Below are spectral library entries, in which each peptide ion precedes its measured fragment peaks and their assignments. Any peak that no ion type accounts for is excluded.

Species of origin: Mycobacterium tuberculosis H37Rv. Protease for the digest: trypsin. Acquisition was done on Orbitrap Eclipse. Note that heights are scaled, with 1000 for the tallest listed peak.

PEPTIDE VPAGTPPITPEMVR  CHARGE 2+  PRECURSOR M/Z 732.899
169.133 88 (a_2)
175.118 77 (y_1)
197.127 105 (b_2)
226.118 106 (internal PAG)
268.163 43 (b_3)
325.188 64 (b_4)
327.166 190 (internal PAGT)
398.240 97 (a_5)
408.224 105 (b_5-18)
426.235 148 (b_5)
471.758 56 (y_8(2+))
520.284 671 (y_9(2+))
631.322 118 (y_5)
674.362 75 (y_13-18(2+))
683.367 72 (y_13(2+))
683.866 87 (y_13(2+) isotope)
723.890 90 (parent-18(2+))
724.391 91 (parent-17(2+))
942.506 240 (y_8)
1039.562 1000 (y_9)
1140.604 51 (y_10)
1197.630 105 (y_11)
1198.637 120 (y_11 isotope)
1268.671 142 (y_12)
Conf.: 0.99